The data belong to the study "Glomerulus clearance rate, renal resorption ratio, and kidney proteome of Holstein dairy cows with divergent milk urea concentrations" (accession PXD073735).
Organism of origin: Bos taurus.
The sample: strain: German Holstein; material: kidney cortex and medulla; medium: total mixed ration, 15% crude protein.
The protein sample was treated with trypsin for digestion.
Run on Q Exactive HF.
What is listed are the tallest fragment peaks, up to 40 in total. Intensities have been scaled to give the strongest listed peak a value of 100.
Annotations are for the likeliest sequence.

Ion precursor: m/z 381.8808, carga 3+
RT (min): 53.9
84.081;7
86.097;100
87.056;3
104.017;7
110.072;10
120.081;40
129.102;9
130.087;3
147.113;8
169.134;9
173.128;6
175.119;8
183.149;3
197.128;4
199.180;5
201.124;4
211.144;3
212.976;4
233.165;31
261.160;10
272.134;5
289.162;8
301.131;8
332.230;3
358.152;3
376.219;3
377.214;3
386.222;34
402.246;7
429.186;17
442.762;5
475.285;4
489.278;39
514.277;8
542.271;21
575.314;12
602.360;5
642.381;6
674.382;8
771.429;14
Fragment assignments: 86.097: immonium L/I, 87.056: immonium N, 110.072: immonium H, 173.128: IS-CO internal, 175.119: y1, 201.124: IS internal, 272.134: y2-NH3, 289.162: y2, 301.131: b2, 358.152: b3, 402.246: y3, 429.186: b4, 489.278: y4, 514.277: a5, 542.271: b5, 602.360: y5
Leading candidate: HYGALISLNR, probability 0.99
Formula: C51H82N16O14
Monoisotopic mass: 1142.6196 Da
Share of listed intensity explained: 52%
Bond coverage: 8 of 9